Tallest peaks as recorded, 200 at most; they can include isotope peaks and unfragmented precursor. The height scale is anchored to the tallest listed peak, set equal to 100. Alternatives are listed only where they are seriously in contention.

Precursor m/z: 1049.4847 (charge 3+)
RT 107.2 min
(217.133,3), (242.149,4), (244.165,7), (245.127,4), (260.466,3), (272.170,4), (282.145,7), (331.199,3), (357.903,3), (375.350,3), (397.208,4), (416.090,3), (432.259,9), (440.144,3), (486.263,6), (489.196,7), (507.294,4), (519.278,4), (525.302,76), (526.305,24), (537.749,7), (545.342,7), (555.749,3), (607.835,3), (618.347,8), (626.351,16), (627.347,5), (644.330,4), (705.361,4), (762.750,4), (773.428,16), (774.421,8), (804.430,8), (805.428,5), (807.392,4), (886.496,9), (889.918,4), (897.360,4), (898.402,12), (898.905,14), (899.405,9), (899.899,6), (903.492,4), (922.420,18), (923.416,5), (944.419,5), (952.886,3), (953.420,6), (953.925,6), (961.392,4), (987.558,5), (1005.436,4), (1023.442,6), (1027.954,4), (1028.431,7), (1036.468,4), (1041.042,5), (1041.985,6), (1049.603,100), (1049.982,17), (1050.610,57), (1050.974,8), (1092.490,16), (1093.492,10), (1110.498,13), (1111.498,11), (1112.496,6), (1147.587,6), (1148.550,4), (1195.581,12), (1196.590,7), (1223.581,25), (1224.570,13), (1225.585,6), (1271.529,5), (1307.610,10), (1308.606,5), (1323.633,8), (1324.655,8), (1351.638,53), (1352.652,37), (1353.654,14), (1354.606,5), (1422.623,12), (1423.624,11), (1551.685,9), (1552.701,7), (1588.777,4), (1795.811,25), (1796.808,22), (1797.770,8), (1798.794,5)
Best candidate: SREIGTYDTSIQPFEDC[Carbamidomethyl]C[Carbamidomethyl]TIFTPPSPK
Certainty: very high, 99%
Other contenders: none close
Molecular formula: C137H208N34O47S2
Theoretical neutral mass: 3145.4373 Da
Precursor error: -1.6 ppm
Protein match: Probable tRNA sulfurtransferase (thiI, A0ABM5M066)
Order not shown by the fragments: S1-I4, G5-T6, T9-S10, P13-F14, P26-K27
Fragment annotation:
  244.165 y2
  331.199 y3
  525.302 y5
  626.351 y6
  773.428 y7
  886.496 y8
  987.558 y9
  1147.587 y10
  1307.610 y11
  1422.623 y12
  1551.685 y13
  1795.811 y15
  898.402 y15 2+
  486.263 b4
  644.330 b6
  807.392 b7
  922.420 b8
  1110.498 b10
  555.749 b10 2+
  1223.581 b11
  1351.638 b12
  507.294 y5-H2O
  953.420 y16-H2O 2+
  1092.490 b10-H2O
  217.133 int PF-CO
  242.149 int IQ
  245.127 int PF
  282.145 int PPS
  489.196 int PFED
  526.305 y5 13C
  898.905 y15 2+ 13C
  899.405 y15 2+ 13C2
  899.899 y15 2+ 13C3
  923.416 b8 13C
  953.925 y16-H2O 2+ 13C
  1093.492 b10-H2O 13C
  1111.498 b10 13C
  1112.496 b10 13C2
  1308.606 y11 13C
  1352.652 b12 13C
  1353.654 b12 13C2
  1423.624 y12 13C
  1552.701 y13 13C
  1796.808 y15 13C

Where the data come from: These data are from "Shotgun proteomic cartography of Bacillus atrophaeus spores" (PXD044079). The sample comes from Bacillus atrophaeus ATCC 9372. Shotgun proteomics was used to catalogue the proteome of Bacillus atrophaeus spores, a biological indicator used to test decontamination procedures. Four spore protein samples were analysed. Experimental condition: strain: ATCC 9372; material: spores; extract: SDS-PAGE single band, trypsin digest. For digestion, trypsin was used. What were the spectra measured on? Q Exactive HF.